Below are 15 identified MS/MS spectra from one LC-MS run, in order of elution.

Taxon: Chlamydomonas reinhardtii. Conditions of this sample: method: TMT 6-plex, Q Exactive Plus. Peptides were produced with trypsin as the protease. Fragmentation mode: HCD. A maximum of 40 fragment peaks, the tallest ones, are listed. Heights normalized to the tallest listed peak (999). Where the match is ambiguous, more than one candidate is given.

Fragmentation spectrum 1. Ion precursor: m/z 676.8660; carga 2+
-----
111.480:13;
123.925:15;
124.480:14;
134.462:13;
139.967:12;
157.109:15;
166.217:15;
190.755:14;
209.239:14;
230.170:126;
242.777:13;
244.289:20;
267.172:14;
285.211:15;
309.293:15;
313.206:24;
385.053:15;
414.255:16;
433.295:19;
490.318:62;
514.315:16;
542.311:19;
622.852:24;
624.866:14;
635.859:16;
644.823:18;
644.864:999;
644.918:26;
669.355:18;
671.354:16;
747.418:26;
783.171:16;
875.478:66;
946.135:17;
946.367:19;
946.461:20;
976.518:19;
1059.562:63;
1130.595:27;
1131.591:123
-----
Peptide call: [TMT6plex]-M[Oxidation]TQEQGGK[TMT6plex]
Assignment confidence: 0.90
Modifications: a TMT 6/10/11-plex tag on the N-terminus, oxidation on M1 and a TMT 6/10/11-plex tag on K8
Protein's organism: Chlamydomonas reinhardtii
Precursor neutral mass: 1351.717 Da
Annotated peaks:
230.170  cleaved tag
414.255  b2-CH4SO
433.295  y2
490.318  y3
542.311  b3-CH4SO
644.864  prec-CH4SO++
671.354  b4-CH4SO
747.418  y5
875.478  y6
976.518  y7

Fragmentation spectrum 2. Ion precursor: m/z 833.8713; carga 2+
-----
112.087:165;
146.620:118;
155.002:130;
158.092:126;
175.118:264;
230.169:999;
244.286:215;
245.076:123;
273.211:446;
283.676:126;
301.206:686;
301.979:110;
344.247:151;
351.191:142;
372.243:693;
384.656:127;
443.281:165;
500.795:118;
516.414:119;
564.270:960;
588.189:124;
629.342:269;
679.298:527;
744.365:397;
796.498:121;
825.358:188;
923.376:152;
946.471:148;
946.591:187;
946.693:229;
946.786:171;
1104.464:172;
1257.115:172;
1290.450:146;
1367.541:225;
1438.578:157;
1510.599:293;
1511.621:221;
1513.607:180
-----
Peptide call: [TMT6plex]-AAAGEDEDDASSSGR
Assignment confidence: 0.99
Modifications: a TMT 6/10/11-plex tag on the N-terminus
Protein's organism: Chlamydomonas reinhardtii
Precursor neutral mass: 1665.728 Da
Annotated peaks:
112.087  Imm-R-NH3
158.092  y1-NH3
175.118  y1
230.169  cleaved tag
245.076  int. ED
273.211  a1
301.206  b1
344.247  a2
372.243  b2
443.281  b3
564.270  y6
629.342  b5
679.298  y7
744.365  b6
825.358  prec-NH3++

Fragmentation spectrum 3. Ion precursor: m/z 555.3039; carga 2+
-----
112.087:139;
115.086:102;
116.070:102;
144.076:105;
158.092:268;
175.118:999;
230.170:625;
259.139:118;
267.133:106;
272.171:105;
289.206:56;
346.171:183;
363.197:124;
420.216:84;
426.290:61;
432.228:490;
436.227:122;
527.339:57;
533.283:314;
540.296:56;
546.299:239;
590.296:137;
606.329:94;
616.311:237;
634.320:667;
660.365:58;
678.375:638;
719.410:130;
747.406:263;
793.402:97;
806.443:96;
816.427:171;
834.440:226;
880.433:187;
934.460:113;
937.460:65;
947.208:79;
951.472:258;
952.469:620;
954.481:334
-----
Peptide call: [TMT6plex]-SDTTISTR
Assignment confidence: 0.99
Modifications: a TMT 6/10/11-plex tag on the N-terminus
Protein's organism: Chlamydomonas reinhardtii
Precursor neutral mass: 1108.593 Da
Annotated peaks:
112.087  Imm-R-NH3
158.092  y1-NH3
175.118  y1
230.170  cleaved tag
259.139  y2-NH3
289.206  a1
346.171  y3-NH3
363.197  y3
432.228  b2
546.299  prec-H2O++
606.329  a4
616.311  b4-H2O
634.320  b4
660.365  y6-H2O
678.375  y6
719.410  a5
747.406  b5
793.402  y7
806.443  a6
816.427  b6-H2O
834.440  b6

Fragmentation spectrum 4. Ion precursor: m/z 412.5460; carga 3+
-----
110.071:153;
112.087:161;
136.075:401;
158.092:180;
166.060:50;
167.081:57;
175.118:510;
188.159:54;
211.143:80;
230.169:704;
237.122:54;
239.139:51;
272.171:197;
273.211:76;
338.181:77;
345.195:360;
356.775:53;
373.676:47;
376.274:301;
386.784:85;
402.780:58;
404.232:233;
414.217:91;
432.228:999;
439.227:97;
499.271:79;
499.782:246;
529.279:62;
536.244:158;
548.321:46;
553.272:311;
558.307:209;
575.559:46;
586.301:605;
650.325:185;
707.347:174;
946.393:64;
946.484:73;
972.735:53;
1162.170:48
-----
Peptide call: [TMT6plex]-DSPGPNTYR
Assignment confidence: 0.99
Modifications: a TMT 6/10/11-plex tag on the N-terminus
Protein's organism: Chlamydomonas reinhardtii
Precursor neutral mass: 1234.616 Da
Annotated peaks:
112.087  Imm-R-NH3
136.075  Imm-Y
158.092  y1-NH3
175.118  y1
230.169  cleaved tag
338.181  y2
345.195  b1
404.232  a2
414.217  b2-H2O
432.228  b2
439.227  y3
529.279  b3
536.244  y4-NH3
553.272  y4
558.307  a4
586.301  b4
650.325  y5
707.347  y6

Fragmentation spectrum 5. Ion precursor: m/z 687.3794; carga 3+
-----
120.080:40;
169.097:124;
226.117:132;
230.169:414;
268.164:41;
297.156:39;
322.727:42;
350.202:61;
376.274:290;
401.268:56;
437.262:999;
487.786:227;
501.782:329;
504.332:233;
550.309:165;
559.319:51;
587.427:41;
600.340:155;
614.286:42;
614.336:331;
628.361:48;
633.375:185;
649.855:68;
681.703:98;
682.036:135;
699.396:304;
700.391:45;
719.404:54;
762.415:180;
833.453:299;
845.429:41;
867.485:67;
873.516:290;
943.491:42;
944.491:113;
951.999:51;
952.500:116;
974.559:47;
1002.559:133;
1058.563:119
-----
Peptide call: [TMT6plex]-K[TMT6plex]GGGDEPQAEEQK[TMT6plex]
Assignment confidence: 0.99
Modifications: a TMT 6/10/11-plex tag on the N-terminus, a TMT 6/10/11-plex tag on K1 and a TMT 6/10/11-plex tag on K13
Precursor neutral mass: 2059.116 Da
Annotated peaks:
226.117  int. PQ
230.169  cleaved tag
297.156  int. PQA
322.727  b2++
376.274  y1
437.262  b5++
501.782  b6++
504.332  y2
550.309  b7++
587.427  b1
614.336  b8++
633.375  y3
649.855  b9++
681.703  prec-NH3+++
682.036  prec-NH3+++ isotope
762.415  y4
833.453  y5
873.516  b5
944.491  y6-NH3
974.559  a6
1002.559  b6
1058.563  y7

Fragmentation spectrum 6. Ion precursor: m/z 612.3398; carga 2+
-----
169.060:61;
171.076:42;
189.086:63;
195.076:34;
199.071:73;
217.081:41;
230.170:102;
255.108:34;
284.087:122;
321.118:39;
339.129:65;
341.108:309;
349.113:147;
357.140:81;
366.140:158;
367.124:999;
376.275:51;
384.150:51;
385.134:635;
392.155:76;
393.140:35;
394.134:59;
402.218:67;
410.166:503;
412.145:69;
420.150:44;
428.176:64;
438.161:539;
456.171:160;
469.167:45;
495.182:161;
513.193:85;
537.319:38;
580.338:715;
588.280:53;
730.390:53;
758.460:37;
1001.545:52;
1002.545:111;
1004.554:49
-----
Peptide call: [TMT6plex]-GDGEM[Oxidation]IK[TMT6plex]
Assignment confidence: 0.90
Modifications: a TMT 6/10/11-plex tag on the N-terminus, oxidation on M5 and a TMT 6/10/11-plex tag on K7
Protein's organism: Chlamydomonas reinhardtii
Precursor neutral mass: 1222.665 Da
Annotated peaks:
230.170  cleaved tag
376.275  y1
402.218  b2
580.338  prec-CH4SO++
588.280  b4
758.460  y5-CH4SO

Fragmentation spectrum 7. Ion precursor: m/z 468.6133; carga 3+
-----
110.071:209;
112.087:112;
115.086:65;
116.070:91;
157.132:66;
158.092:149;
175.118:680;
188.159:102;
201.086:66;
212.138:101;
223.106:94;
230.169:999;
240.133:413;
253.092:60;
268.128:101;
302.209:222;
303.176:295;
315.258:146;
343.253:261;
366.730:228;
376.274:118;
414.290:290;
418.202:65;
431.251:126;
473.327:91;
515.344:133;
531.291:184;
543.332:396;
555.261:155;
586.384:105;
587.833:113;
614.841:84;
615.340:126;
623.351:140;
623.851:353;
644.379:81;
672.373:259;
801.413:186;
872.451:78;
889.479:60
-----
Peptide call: [TMT6plex]-LAEEEAK[TMT6plex]R
Assignment confidence: 0.99
Modifications: a TMT 6/10/11-plex tag on the N-terminus and a TMT 6/10/11-plex tag on K7
Protein's organism: Chlamydomonas reinhardtii
Precursor neutral mass: 1402.818 Da
Annotated peaks:
112.087  Imm-R-NH3
158.092  y1-NH3
175.118  y1
201.086  int. AE
230.169  cleaved tag
302.209  y3++
315.258  a1
343.253  b1
366.730  y4++
414.290  b2
431.251  y5++
531.291  y7++
543.332  b3
586.384  y3-NH3
644.379  a4
672.373  b4
801.413  b5
872.451  b6

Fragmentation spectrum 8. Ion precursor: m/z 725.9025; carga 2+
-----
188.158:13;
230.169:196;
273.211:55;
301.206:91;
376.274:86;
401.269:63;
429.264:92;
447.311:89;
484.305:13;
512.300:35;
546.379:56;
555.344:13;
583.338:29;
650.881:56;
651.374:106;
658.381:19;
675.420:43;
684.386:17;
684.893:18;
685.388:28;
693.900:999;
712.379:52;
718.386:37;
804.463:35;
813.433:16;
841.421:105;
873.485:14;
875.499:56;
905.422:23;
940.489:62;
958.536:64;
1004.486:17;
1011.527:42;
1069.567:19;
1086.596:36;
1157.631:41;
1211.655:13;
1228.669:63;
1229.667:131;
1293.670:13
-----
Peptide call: [TMT6plex]-AQM[Oxidation]AEEVAK[TMT6plex]
Assignment confidence: 0.99
Modifications: a TMT 6/10/11-plex tag on the N-terminus, oxidation on M3 and a TMT 6/10/11-plex tag on K9
Protein's organism: Chlamydomonas reinhardtii
Precursor neutral mass: 1449.790 Da
Annotated peaks:
230.169  cleaved tag
273.211  a1
301.206  b1
376.274  y1
401.269  a2
429.264  b2
447.311  y2
512.300  b3-CH4SO
546.379  y3
583.338  b4-CH4SO
675.420  y4
693.900  prec-CH4SO++
712.379  b5-CH4SO
804.463  y5
841.421  b6-CH4SO
875.499  y6
905.422  b6
940.489  b7-CH4SO
958.536  y7-CH4SO
1004.486  b7
1011.527  b8-CH4SO
1086.596  y8-CH4SO

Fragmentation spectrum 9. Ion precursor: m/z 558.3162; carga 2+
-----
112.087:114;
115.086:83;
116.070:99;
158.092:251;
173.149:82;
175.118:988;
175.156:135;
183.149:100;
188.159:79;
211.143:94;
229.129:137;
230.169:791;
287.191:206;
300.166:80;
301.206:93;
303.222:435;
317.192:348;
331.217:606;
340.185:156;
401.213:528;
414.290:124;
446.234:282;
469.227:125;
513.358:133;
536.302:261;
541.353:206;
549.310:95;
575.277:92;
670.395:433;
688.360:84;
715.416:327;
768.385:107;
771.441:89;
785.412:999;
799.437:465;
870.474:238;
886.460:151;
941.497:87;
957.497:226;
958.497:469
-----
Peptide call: [TMT6plex]-TPLEEAAR
Assignment confidence: 0.99
Modifications: a TMT 6/10/11-plex tag on the N-terminus
Protein's organism: Chlamydomonas reinhardtii
Precursor neutral mass: 1114.618 Da
Annotated peaks:
112.087  Imm-R-NH3
158.092  y1-NH3
175.118  y1
183.149  int. PL-CO
211.143  int. PL
229.129  y2-NH3
230.169  cleaved tag
300.166  y3-NH3
303.222  a1
317.192  y3
331.217  b1
340.185  int. PLE
446.234  y4
469.227  int. PLEE
513.358  a3
541.353  b3
549.310  prec-H2O++
575.277  y5
670.395  b4
688.360  y6
768.385  y7-NH3
771.441  a5
785.412  y7
799.437  b5
870.474  b6

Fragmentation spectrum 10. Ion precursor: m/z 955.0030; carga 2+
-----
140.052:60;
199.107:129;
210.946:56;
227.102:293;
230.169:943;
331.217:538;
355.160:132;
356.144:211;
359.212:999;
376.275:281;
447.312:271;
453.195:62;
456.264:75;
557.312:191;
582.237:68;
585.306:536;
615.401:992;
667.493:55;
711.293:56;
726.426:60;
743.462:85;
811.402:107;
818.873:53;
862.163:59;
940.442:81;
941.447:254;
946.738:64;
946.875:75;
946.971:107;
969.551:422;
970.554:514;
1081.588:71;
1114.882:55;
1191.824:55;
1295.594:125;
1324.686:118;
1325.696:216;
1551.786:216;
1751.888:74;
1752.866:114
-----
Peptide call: [TMT6plex]-EPEPEEPEQPAAK[TMT6plex]
Assignment confidence: 0.99
Modifications: a TMT 6/10/11-plex tag on the N-terminus and a TMT 6/10/11-plex tag on K13
Protein's organism: Chlamydomonas reinhardtii
Precursor neutral mass: 1907.991 Da
Annotated peaks:
199.107  int. PE-CO
227.102  int. PE
230.169  cleaved tag
331.217  a1
355.160  int. PEQ
356.144  int. EPE
359.212  b1
376.275  y1
447.312  y2
453.195  int. PEPE
456.264  b2
557.312  a3
582.237  int. PEPEE
585.306  b3
615.401  y4
726.426  y5-NH3
743.462  y5
811.402  b5
940.442  b6
969.551  y7
970.554  y7 isotope
1324.686  y10

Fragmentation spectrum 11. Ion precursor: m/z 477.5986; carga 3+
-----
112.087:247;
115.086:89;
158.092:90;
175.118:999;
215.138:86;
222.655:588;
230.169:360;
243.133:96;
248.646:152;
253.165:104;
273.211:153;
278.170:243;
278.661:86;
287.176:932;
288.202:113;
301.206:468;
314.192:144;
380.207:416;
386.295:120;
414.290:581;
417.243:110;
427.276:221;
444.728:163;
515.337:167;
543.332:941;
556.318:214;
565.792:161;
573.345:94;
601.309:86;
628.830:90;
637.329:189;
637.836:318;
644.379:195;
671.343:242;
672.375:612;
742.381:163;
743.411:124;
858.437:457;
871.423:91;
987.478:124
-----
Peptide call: [TMT6plex]-ALEEADELRR
Assignment confidence: 0.99
Modifications: a TMT 6/10/11-plex tag on the N-terminus
Protein's organism: Chlamydomonas reinhardtii
Precursor neutral mass: 1429.774 Da
Annotated peaks:
112.087  Imm-R-NH3
158.092  y1-NH3
175.118  y1
215.138  int. LE-CO
222.655  y3++
230.169  cleaved tag
243.133  int. LE
273.211  a1
278.170  y4-H2O++
278.661  y4-NH3++
287.176  y4++
301.206  b1
314.192  y2-NH3
380.207  y6++
386.295  a2
414.290  b2
427.276  y3-NH3
444.728  y7++
515.337  a3
543.332  b3
556.318  y4-NH3
565.792  y9++
573.345  y4
628.830  b9++
644.379  a4
671.343  y5-NH3
672.375  b4
742.381  y6-NH3
743.411  b5
858.437  b6
871.423  y7-NH3
987.478  b7

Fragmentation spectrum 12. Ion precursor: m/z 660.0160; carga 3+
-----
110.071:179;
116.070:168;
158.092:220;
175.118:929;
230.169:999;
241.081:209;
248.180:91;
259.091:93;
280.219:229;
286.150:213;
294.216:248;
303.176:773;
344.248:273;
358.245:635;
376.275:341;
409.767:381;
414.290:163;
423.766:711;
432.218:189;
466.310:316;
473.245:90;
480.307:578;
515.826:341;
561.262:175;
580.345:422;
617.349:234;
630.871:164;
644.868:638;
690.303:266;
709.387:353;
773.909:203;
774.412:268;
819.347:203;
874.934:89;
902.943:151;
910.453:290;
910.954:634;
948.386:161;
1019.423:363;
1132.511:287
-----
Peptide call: [TMT6plex]-K[TMT6plex]QMLAEEEEEQR
Assignment confidence: 0.99
Modifications: a TMT 6/10/11-plex tag on the N-terminus and a TMT 6/10/11-plex tag on K1
Protein's organism: Chlamydomonas reinhardtii
Precursor neutral mass: 1977.026 Da
Annotated peaks:
158.092  y1-NH3
175.118  y1
230.169  cleaved tag
241.081  int. EE-H2O
259.091  int. EE
286.150  y2-NH3
294.216  b1++
303.176  y2
358.245  b2++
423.766  b3++
432.218  y3
480.307  b4++
515.826  b5++
561.262  y4
580.345  b6++
644.868  b7++
690.303  y5
709.387  b8++
773.909  b9++
774.412  b9++ isotope
819.347  y6
948.386  y7
1019.423  y8
1132.511  y9

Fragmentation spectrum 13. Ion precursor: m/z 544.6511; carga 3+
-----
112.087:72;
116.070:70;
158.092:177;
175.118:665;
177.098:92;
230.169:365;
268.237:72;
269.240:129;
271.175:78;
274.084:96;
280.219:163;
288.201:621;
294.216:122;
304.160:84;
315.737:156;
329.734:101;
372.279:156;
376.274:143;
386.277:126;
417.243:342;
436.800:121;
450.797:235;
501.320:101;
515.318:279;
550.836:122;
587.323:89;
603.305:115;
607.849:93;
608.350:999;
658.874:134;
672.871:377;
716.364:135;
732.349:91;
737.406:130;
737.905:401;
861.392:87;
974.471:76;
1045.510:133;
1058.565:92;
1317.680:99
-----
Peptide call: [TMT6plex]-K[TMT6plex]ALEEADELR
Assignment confidence: 0.99
Modifications: a TMT 6/10/11-plex tag on the N-terminus and a TMT 6/10/11-plex tag on K1
Protein's organism: Chlamydomonas reinhardtii
Precursor neutral mass: 1630.931 Da
Annotated peaks:
112.087  Imm-R-NH3
158.092  y1-NH3
175.118  y1
230.169  cleaved tag
271.175  y2-NH3
288.201  y2
294.216  b1++
329.734  b2++
386.277  b3++
417.243  y3
450.797  b4++
515.318  b5++
550.836  b6++
603.305  y5
608.350  b7++
672.871  b8++
732.349  y6
861.392  y7
974.471  y8
1045.510  y9

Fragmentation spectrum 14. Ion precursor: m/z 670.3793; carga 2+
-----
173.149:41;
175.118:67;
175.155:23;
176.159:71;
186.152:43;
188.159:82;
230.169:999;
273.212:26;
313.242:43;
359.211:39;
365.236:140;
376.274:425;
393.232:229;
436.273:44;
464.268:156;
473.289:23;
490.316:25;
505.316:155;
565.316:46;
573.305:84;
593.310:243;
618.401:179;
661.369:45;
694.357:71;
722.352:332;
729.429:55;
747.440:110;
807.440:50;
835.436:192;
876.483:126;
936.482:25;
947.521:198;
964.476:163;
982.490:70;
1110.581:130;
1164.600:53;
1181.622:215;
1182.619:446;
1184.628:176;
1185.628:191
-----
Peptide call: [TMT6plex]-YAEELEK[TMT6plex]
Assignment confidence: 0.99
Modifications: a TMT 6/10/11-plex tag on the N-terminus and a TMT 6/10/11-plex tag on K7
Protein's organism: Chlamydomonas reinhardtii
Precursor neutral mass: 1338.744 Da
Annotated peaks:
230.169  cleaved tag
365.236  a1
376.274  y1
393.232  b1
436.273  a2
464.268  b2
505.316  y2
565.316  a3
593.310  b3
618.401  y3
661.369  prec-H2O++
694.357  a4
722.352  b4
729.429  y4-H2O
747.440  y4
807.440  a5
835.436  b5
876.483  y5
936.482  a6
947.521  y6
964.476  b6

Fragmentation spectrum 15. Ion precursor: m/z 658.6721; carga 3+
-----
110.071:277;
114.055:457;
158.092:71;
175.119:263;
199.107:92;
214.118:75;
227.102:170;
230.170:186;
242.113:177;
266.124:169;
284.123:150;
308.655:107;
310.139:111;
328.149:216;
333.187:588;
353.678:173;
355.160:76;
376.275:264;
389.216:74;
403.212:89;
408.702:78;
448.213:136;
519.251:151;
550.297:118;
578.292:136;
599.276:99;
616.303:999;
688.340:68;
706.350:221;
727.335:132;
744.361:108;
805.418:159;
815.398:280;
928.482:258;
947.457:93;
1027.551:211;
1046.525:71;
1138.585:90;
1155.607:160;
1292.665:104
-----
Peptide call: [Acetyl]-AQPETLHQVLAQPADASR
Assignment confidence: 0.99
Modifications: acetylation on the N-terminus
Protein's organism: Chlamydomonas reinhardtii
Precursor neutral mass: 1972.994 Da
Annotated peaks:
110.071  Imm-H
114.055  b1
158.092  y1-NH3
175.119  y1
199.107  int. PE-CO
214.118  a2
227.102  int. PE
242.113  b2
266.124  int. HQ
284.123  int. PAD
308.655  y6++
310.139  int. PET-H2O
328.149  int. PET
333.187  y3
355.160  int. QPE
448.213  y4
519.251  y5
578.292  int. PETLH
599.276  y6-NH3
616.303  y6
706.350  int. PETLHQ
727.335  y7-NH3
744.361  y7
815.398  y8
928.482  y9
947.457  b8
1027.551  y10
1046.525  b9
1138.585  y11-NH3
1155.607  y11
1292.665  y12